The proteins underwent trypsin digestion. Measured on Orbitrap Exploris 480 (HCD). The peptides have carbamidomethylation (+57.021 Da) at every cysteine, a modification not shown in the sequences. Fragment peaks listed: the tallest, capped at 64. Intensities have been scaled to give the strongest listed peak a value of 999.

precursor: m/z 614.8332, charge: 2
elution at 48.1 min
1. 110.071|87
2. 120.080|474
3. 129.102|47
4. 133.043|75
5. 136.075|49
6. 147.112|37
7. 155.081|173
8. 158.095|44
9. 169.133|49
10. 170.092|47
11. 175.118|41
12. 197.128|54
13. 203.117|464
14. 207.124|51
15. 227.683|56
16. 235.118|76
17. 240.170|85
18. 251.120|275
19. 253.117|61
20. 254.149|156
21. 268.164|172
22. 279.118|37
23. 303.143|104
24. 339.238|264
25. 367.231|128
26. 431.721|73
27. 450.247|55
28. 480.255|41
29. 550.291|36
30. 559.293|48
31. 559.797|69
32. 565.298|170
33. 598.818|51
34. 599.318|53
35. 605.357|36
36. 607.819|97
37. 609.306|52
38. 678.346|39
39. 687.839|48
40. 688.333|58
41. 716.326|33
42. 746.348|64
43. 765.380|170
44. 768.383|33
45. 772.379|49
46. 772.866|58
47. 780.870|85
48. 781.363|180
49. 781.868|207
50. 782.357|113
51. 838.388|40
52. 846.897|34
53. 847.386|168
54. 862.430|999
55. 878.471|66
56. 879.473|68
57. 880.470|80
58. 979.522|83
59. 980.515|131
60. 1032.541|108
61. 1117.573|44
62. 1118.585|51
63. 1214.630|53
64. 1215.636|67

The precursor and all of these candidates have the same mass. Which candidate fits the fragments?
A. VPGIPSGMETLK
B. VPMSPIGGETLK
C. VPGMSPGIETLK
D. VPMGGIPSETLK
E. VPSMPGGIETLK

Candidate A, VPGIPSGMETLK. Matching b and y ions: 10 for A, 4 for B, 5 for C, 4 for D and 4 for E.

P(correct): 0.99
Explained peaks: 129.102 is y1-H2O, 147.112 is y1, 169.133 is a2, 197.128 is b2, 254.149 is b3, 268.164 is PGI internal, 339.238 is a4, 367.231 is b4, 431.721 is y8^2, 565.298 is y11^2, 678.346 is y6, 765.380 is y7, 862.430 is y8, 1032.541 is y10